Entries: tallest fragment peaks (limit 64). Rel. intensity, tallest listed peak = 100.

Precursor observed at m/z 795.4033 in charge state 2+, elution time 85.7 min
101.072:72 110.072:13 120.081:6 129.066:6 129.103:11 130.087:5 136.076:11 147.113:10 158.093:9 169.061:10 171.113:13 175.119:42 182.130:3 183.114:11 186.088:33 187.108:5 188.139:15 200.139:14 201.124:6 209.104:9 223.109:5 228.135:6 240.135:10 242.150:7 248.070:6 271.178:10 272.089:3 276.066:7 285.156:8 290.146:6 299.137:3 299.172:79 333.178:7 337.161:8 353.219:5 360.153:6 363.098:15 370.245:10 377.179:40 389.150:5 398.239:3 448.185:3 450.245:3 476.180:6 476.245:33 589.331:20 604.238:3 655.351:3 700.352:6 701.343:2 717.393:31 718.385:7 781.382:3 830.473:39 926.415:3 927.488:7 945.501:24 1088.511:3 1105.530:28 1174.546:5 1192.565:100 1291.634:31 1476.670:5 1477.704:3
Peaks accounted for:
y_1 +R 175.119
y_2 +D 290.146
y_3 +S 377.179
y_4 +V 476.245
y_5 +I 589.331
y_6 +Q 717.393
y_7 +I 830.473
y_8 +D 945.501
y_9 +C[Carbamidomethyl] 1105.530
y_10 +S 1192.565
y_11 +V 1291.634
b_2 +IG 171.113
b_3 +Q 299.172
b_4 +V 398.239
y_1-NH3 158.093
y_3-NH3 360.153
y_8-H2O 927.488
y_9-NH3 1088.511
y_10-H2O 1174.546
y_12-H2O++ 701.343
a_3 271.178
a_4 370.245
internal GQ 186.088
internal VS 187.108
internal QV-CO 200.139
internal QV 228.135
internal IQ 242.150
internal SC[Carbamidomethyl] 248.070
internal C[Carbamidomethyl]D 276.066
internal GQV 285.156
internal SC[Carbamidomethyl]D 363.098
internal C[Carbamidomethyl]DI 389.150
internal SC[Carbamidomethyl]DI 476.180
immonium Q 101.072
Match: IGQVSC[Carbamidomethyl]DIQIVSDR
Assignment confidence: 0.99
Runners-up: n/a
Intensity explained: 79% | Source protein: Plexin-D1 (PLXND1, Q9Y4D7) | Residues: 1217-1230 | Species: Homo sapiens | Measured neutral mass: 1588.792 Da | Residues the ladder does not order: I1-G2

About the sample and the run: Sample from Homo sapiens. enzyme=trypsin. For these spectra the fragmentation method was HCD.